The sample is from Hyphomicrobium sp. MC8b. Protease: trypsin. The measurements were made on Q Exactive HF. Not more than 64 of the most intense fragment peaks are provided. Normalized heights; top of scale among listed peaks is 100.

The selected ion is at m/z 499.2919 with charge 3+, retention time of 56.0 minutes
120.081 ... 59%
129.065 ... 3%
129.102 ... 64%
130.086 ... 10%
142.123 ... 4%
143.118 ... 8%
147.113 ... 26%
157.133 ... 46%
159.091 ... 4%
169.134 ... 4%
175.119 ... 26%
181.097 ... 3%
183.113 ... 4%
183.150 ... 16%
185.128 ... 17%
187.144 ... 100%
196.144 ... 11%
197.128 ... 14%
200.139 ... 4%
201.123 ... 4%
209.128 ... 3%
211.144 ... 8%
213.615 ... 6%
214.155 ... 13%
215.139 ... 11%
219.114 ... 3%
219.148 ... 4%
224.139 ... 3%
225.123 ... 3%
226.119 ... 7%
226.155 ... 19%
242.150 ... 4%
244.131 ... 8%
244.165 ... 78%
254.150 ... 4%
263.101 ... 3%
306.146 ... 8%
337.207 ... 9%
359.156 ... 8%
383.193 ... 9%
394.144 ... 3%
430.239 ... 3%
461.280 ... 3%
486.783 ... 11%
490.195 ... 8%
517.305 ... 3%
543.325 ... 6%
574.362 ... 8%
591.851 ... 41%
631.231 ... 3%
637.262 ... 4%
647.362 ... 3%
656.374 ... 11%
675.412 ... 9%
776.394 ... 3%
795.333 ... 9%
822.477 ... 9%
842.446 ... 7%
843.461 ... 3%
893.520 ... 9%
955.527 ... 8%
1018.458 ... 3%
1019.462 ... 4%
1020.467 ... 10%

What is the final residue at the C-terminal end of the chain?
Arginine, written R.

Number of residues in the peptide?
Number of residues: 13.

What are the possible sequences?
ALEPLLADRLTQR [confident, 99%]

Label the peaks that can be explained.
{"y1": 175.119, "y4": 517.305, "y5++": 337.207, "y7++": 430.239, "y8++": 486.783, "y9++": 543.325, "y10++": 591.851, "y11++": 656.374, "b2": 185.128, "y7-NH3": 842.446, "y8-NH3": 955.527, "y11-H2O++": 647.362, "a2": 157.133}